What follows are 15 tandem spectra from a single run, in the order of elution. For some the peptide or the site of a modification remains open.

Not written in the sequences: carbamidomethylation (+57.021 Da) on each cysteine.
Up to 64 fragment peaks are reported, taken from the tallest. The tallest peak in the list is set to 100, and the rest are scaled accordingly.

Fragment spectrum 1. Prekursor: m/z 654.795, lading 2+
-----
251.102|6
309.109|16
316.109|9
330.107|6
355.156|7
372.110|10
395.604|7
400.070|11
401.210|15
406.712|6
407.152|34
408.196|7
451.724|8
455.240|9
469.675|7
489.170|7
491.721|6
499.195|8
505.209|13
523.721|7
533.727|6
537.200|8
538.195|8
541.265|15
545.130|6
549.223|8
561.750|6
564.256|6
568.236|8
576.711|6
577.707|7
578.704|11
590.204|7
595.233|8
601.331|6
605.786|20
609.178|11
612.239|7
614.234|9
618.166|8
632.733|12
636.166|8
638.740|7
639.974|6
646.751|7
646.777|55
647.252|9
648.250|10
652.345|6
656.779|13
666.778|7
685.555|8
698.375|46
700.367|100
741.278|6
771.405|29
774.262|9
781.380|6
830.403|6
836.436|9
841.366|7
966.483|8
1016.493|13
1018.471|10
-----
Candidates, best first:
#1 YENMAPGENKR, probability 0.65
Ion assignments:
y6+: 700.367
y7+: 771.405
y8++: 451.724
y9+: 1016.493
b3+: 407.152
b4+: 538.195
y10-H2O++: 564.256
int(APGE): 355.156

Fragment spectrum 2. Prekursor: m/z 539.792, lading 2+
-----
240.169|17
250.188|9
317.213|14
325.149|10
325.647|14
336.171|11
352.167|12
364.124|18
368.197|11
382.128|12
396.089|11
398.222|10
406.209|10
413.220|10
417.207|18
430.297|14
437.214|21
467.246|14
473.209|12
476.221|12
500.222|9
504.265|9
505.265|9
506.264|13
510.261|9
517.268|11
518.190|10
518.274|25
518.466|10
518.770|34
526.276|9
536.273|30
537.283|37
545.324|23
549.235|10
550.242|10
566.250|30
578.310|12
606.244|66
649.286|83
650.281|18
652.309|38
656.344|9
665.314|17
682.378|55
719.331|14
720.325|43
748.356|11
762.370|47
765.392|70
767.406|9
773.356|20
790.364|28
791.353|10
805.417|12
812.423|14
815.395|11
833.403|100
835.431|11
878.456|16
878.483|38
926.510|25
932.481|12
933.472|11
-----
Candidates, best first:
#1 AT[Dehydrated]LEHDLAVK, probability 0.80
#2 ATLE[Dehydrated]HDLAVK, probability 0.10
Ion assignments under the best match:
y3+: 317.213
y4+: 430.297
y5+: 545.324
y6+: 682.378
y7++: 406.209
y9++: 504.265
b6+: 649.286
b6++: 325.149
b7+: 762.370
b8+: 833.403
b8++: 417.207
b9+: 932.481
b8-H2O+: 815.395
a3+: 240.169
a8+: 805.417

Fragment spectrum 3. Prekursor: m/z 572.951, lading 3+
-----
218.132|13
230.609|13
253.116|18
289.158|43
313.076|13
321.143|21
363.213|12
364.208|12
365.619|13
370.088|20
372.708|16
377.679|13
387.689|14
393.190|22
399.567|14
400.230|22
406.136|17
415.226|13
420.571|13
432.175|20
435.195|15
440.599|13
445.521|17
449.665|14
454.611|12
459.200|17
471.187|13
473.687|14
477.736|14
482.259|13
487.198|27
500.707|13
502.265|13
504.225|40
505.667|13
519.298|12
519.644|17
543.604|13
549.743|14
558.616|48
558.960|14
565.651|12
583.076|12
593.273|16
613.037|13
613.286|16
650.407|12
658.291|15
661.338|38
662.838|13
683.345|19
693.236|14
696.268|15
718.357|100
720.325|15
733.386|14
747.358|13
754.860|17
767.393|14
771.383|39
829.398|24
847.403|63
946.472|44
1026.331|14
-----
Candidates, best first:
#1 HDPHK[Carbamyl]LVEGCLVGGR, probability 0.40
Ion assignments:
y3+: 289.158
y6+: 661.338
y7+: 718.357
y8+: 847.403
y9+: 946.472
b4+: 487.198
b5+: 658.291
b6+: 771.383
y8-H2O+: 829.398
b5-NH3++: 321.143
b6-NH3++: 377.679
int(PHK[Carbamyl]L): 519.298

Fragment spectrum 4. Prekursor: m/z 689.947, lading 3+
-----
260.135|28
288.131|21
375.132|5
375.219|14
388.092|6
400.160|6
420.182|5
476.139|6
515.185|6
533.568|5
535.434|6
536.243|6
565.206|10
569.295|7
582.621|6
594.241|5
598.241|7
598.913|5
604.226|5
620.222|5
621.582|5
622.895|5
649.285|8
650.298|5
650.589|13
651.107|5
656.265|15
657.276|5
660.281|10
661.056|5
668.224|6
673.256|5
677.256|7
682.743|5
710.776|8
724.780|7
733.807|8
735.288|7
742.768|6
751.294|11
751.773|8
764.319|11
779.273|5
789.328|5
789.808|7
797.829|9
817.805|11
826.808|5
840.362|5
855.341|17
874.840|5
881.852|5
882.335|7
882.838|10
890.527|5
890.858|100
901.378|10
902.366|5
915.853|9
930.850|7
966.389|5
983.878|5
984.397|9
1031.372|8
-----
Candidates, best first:
#1 TWADECKFEHN[Deamidated]NCLDK, probability 0.80
#2 TWADECKFEHNN[Deamidated]CLDK, probability 0.10
Ion assignments under the best match:
y3+: 375.219
y5+: 649.285
y6+: 764.319
y7+: 901.378
y12++: 797.829
y13++: 855.341
y14++: 890.858
y14+++: 594.241
y15+++: 656.265
b2+: 288.131
y14-H2O++: 881.852
y14-NH3++: 882.335
a2+: 260.135
int(ADEC): 476.139
y14-NH3++ iso1: 882.838

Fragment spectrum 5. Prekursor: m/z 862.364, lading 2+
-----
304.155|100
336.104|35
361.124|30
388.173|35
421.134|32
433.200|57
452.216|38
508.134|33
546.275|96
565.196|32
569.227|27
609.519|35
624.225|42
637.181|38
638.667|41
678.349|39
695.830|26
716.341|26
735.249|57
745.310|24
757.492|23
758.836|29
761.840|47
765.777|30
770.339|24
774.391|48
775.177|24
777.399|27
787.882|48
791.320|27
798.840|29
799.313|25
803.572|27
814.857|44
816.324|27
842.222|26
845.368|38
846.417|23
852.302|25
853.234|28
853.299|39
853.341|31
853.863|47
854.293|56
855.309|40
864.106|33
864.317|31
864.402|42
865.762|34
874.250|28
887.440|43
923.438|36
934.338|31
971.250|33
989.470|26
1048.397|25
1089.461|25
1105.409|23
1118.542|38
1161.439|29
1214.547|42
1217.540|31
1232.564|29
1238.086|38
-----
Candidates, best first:
#1 SDMSANQ[Deamidated]SQEVLEER, probability 0.70
#2 SDMSAN[Deamidated]QSQEVLEER, probability 0.30
Ion assignments under the best match:
y2+: 304.155
y3+: 433.200
y4+: 546.275
y6+: 774.391
y8+: 989.470
y10+: 1232.564
b4+: 421.134
b7+: 735.249
y10-H2O+: 1214.547
b11-NH3+: 1161.439
p-NH3++: 853.863

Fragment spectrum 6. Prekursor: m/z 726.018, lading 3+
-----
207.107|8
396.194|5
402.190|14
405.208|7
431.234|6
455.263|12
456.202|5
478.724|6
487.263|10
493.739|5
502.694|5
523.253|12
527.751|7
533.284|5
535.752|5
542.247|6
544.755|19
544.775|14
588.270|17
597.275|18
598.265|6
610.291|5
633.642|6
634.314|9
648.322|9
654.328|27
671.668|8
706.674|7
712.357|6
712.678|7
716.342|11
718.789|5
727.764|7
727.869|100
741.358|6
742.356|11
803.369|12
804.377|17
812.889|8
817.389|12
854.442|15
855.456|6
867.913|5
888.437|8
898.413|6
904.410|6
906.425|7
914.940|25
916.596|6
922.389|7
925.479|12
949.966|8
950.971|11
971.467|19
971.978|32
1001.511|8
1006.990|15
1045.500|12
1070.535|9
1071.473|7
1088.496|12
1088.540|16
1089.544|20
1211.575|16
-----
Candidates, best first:
#1 YALGFQHALSPSTSTCK[Carbamyl]HK, probability 0.75
#2 YALGFQHALSPSTSTCKHK[Carbamyl], probability 0.10
Ion assignments under the best match:
y3+: 455.263
y5+: 716.342
y6+: 803.369
y6++: 402.190
y7+: 904.410
y9+: 1088.496
y9++: 544.755
y10++: 588.270
y14++: 812.889
y16++: 914.940
y16+++: 610.291
y17++: 971.467
y18++: 1006.990
b4+: 405.208
b7+: 817.389
b8+: 888.437
b9+: 1001.511
b10+: 1088.540
b10++: 544.775
y4-NH3+: 598.265
y9-NH3+: 1071.473
y9-H2O++: 535.752
y14-NH3++: 804.377
y16-NH3++: 906.425
b10-H2O+: 1070.535
a2+: 207.107
b10+ iso1: 1089.544

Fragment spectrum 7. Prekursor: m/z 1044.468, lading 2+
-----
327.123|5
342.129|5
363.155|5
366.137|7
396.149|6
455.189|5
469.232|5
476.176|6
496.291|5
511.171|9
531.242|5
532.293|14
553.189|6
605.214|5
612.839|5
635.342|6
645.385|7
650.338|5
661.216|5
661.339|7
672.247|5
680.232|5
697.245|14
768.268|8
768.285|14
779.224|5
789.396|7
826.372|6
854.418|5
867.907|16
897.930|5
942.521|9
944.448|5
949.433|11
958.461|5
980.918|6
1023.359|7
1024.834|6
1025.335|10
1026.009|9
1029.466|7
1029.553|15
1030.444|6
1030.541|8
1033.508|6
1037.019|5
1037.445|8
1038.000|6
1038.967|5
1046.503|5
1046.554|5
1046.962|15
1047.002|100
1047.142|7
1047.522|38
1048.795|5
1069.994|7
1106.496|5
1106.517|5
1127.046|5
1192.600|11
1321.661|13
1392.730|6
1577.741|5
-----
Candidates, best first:
#1 YMESN[Deamidated]AAQYSPEALASVQK, probability 0.75
Ion assignments:
y6+: 645.385
y9+: 942.521
y10+: 1029.553
y11+: 1192.600
y15++: 789.396
b6+: 697.245
b7+: 768.285

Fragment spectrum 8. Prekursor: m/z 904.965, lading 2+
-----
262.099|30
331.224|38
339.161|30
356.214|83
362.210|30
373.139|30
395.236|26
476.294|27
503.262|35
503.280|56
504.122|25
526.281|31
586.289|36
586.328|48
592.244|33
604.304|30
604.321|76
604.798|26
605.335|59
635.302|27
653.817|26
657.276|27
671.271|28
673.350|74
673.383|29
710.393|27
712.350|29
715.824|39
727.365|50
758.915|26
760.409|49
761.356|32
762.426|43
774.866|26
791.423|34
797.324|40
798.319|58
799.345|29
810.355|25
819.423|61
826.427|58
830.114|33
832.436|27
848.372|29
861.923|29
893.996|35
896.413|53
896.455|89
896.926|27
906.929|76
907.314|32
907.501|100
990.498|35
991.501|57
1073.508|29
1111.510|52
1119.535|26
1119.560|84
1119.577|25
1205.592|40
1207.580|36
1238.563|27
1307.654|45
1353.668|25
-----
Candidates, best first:
#1 EIIFTSGATESN[Deamidated]NIAIK, probability 0.20
#2 EIIFTSGATESNN[Deamidated]IAIK, probability 0.15
Ion assignments under the best match:
y6+: 673.383
y7+: 760.409
y9+: 990.498
y12+: 1205.592
y13++: 653.817
y14++: 727.365
b3+: 356.214
b4+: 503.280
b5+: 604.321
b8+: 819.423
b5-H2O+: 586.328
b6-H2O+: 673.350
a8+: 791.423
p-NH3++: 896.455

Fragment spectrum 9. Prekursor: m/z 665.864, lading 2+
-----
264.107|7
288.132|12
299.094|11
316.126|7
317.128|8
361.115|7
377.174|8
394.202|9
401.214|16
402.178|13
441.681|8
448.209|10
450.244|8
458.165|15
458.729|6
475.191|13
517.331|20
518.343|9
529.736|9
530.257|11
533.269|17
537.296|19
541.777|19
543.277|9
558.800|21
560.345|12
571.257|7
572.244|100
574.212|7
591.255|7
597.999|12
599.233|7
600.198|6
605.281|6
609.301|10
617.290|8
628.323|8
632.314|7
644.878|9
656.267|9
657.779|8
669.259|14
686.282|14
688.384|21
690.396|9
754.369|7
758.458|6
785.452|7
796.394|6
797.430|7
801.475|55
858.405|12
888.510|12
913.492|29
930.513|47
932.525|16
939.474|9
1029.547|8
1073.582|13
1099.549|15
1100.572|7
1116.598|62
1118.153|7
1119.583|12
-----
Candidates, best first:
#1 TLWEIQK[Carbamyl]ELK, probability 0.25
#2 TLWEIQKELK[Carbamyl], probability 0.10
Ion assignments under the best match:
y5+: 688.384
y6+: 801.475
y7+: 930.513
y8+: 1116.598
y8++: 558.800
b3+: 401.214
b4+: 530.257
y7-NH3+: 913.492
b6-NH3+: 754.369

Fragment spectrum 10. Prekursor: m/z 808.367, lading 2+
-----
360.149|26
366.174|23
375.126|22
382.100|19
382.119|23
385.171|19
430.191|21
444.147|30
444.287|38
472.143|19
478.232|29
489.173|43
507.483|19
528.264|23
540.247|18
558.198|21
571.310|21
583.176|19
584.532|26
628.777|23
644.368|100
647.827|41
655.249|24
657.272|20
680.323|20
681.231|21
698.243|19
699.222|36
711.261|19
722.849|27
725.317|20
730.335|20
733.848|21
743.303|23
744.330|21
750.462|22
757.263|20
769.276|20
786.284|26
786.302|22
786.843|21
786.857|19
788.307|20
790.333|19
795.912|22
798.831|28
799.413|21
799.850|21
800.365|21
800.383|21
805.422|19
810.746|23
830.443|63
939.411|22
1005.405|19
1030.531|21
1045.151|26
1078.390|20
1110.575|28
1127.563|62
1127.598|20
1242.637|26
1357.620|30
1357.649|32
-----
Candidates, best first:
#1 MQDNPEAWAQ[Deamidated]GIVR, probability 0.70
Ion assignments:
y4+: 444.287
y6+: 644.368
y7+: 830.443
y9+: 1030.531
y10+: 1127.598
b3+: 375.126
b4+: 489.173
b7+: 786.302
y13-H2O++: 733.848
b4-NH3+: 472.143
b6-NH3+: 698.243
b7-NH3+: 769.276
p-NH3++: 799.850

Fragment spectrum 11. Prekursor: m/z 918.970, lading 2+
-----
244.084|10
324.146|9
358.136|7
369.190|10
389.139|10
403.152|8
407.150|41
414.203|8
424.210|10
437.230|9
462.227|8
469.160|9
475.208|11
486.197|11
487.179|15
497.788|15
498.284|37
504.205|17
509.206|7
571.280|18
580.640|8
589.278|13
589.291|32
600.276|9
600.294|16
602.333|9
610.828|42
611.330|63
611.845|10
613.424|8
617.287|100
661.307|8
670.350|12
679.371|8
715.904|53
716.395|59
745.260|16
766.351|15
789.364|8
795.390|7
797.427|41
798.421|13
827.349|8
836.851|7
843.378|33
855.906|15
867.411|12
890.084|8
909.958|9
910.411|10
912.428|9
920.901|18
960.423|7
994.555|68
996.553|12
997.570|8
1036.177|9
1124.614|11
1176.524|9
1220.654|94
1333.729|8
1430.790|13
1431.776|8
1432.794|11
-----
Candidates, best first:
#1 ENYPIPEPGPNEVLLR, probability 0.85
Calculated monoisotopic mass: 1835.9418 Da
Ion assignments:
y9+: 994.555
y9++: 497.788
y11+: 1220.654
y11++: 610.828
y12+: 1333.729
y13+: 1430.790
y13++: 715.904
y14++: 797.427
b3+: 407.150
b4+: 504.205
b5+: 617.287
b7+: 843.378
b3-H2O+: 389.139
b4-H2O+: 486.197
b4-NH3+: 487.179
a5+: 589.291
p-H2O++: 909.958
y11++ iso1: 611.330

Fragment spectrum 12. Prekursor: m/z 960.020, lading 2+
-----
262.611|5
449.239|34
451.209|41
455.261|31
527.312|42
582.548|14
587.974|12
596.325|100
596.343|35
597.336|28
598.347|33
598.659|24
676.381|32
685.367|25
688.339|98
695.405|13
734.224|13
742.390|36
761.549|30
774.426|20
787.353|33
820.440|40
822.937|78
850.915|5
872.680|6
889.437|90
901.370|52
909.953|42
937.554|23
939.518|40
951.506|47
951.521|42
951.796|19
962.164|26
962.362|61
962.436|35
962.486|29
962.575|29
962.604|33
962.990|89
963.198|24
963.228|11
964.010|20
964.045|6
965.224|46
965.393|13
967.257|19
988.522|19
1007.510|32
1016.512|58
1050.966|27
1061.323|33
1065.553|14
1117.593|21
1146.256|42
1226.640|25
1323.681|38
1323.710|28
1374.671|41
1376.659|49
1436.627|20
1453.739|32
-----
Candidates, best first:
#1 KPLQEPPIPGWAGYLPR, probability 0.35
Ion assignments:
y6+: 676.381
y9+: 1016.512
y12+: 1323.710
b5+: 596.343
b11-NH3+: 1226.640
p-NH3++: 951.521

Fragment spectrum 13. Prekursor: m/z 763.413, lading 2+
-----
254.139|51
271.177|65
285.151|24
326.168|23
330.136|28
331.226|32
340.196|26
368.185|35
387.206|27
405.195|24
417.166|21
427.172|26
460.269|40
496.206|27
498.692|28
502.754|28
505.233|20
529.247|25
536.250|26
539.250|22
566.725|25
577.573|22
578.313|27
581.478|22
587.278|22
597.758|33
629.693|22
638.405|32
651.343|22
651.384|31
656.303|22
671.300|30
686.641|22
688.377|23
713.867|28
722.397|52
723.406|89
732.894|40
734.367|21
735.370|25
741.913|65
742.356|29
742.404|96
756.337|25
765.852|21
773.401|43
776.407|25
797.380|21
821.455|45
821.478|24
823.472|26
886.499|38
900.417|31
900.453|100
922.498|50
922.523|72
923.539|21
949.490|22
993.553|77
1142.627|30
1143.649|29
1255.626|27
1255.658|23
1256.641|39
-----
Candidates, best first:
#1 VK[Carbamyl]DFATVYVEAIK, probability 0.90
Calculated monoisotopic mass: 1524.8188 Da
Ion assignments:
y4+: 460.269
y6+: 722.397
y7+: 821.478
y8+: 922.523
y9+: 993.553
y11+: 1255.658
b2+: 271.177
b5-NH3+: 587.278
b8-H2O+: 949.490

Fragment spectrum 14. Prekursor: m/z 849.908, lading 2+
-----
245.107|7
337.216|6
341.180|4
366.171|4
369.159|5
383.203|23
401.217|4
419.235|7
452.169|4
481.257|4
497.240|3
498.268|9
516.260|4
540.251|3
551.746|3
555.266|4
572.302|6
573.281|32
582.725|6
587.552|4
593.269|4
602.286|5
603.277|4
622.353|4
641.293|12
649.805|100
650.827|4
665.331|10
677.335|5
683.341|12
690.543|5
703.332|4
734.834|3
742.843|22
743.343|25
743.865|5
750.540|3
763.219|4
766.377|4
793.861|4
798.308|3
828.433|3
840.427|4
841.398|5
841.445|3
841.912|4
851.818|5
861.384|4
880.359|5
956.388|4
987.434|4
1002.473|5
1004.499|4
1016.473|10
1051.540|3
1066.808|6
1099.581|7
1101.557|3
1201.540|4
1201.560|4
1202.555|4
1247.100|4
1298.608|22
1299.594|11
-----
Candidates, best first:
#1 LTWPGQGVYYDFPR, probability 0.80
Ion assignments:
y3+: 419.235
y8+: 1016.473
y10+: 1201.560
y11+: 1298.608
y11++: 649.805
y12++: 742.843
b3+: 401.217
b4+: 498.268
b6+: 683.341
y4-H2O+: 516.260
y11-NH3++: 641.293
b3-H2O+: 383.203
b6-H2O+: 665.331
p-NH3++: 841.398
int(PGQGVY): 602.286
y12++ iso1: 743.343
y10+ iso1: 1202.555

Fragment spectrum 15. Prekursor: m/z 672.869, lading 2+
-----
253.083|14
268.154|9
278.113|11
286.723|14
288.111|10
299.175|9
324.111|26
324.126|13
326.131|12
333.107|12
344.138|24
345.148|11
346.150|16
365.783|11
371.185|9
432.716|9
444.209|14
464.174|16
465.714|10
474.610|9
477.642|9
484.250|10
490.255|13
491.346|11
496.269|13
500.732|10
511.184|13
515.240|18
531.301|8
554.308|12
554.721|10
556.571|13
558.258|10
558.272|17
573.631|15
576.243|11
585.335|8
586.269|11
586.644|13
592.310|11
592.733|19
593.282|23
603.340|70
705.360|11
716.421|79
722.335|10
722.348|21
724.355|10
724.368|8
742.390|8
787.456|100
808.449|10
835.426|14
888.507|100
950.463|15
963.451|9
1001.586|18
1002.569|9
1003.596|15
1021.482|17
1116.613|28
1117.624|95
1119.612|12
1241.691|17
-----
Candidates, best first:
#1 N[Deamidated]IDLTAIISDLR, probability 0.98
Calculated monoisotopic mass: 1343.7296 Da
Ion assignments:
y4+: 490.255
y5+: 603.340
y6+: 716.421
y7+: 787.456
y8+: 888.507
y9+: 1001.586
y10+: 1116.613
b3+: 344.138
b5+: 558.272
b7+: 742.390
y5-H2O+: 585.335
b3-H2O+: 326.131

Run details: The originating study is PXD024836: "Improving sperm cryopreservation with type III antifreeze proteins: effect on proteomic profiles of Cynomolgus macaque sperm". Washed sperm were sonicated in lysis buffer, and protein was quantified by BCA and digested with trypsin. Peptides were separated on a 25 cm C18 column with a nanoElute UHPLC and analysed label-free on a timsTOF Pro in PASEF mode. Enzymatic digestion was performed using trypsin. The mass spectrometer used for acquisition was timsTOF Pro.